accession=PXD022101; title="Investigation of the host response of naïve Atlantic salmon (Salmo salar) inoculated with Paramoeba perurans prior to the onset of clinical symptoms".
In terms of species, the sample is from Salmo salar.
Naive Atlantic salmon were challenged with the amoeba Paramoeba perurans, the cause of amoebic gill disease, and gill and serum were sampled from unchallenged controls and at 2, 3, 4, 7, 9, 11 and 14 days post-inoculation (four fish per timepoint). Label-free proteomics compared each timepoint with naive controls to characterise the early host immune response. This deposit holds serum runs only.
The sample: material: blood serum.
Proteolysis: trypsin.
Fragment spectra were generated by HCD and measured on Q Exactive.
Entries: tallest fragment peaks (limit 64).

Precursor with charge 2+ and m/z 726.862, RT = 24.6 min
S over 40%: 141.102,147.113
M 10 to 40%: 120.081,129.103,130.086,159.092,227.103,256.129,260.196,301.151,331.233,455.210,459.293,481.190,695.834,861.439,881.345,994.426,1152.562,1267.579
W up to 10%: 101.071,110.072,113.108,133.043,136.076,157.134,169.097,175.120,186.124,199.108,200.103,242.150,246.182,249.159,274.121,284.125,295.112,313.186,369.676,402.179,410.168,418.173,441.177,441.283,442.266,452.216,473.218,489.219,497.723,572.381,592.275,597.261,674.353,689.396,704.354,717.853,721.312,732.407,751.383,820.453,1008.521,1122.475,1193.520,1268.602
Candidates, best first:
#1 K[Carbamidomethyl]DGSFEC[Carbamidomethyl]IQAIK - fair, 70%
#2 [Carbamidomethyl]-KDGSFEC[Carbamidomethyl]IQAIK - speculative, 20%
The peaks do not settle the modification site.
Observed mass: 1451.709 Da
Matched peaks (first sequence): 147.113 is y1+, 129.103 is y1-H2O+, 130.086 is y1-NH3+, 331.233 is y3+, 881.345 is b7+, 260.196 is y2+, 301.151 is b2+, 120.081 is F immonium, 1152.562 is y10+, 994.426 is b8+, 459.293 is y4+, 1267.579 is y11+, 861.439 is y7+, 1193.520 is b10+, 101.071 is Q immonium, 721.312 is b6+, 133.043 is C(cam) immonium, 597.261 is b10++, 284.125 is b2-NH3+, 242.150 is internal-IQ, 200.103 is internal-QA, 313.186 is internal-IQA, 441.177 is b7++, 402.179 is internal-C[Carbamidomethyl]IQ, 442.266 is y4-NH3+, 717.853 is precursor-H2O++, 1008.521 is y8+, 274.121 is internal-C[Carbamidomethyl]I, 497.723 is b8++, 732.407 is y6+, 592.275 is b5+, 441.283 is y4-H2O+, 473.218 is internal-C[Carbamidomethyl]IQA, 1122.475 is b9+, 572.381 is y5+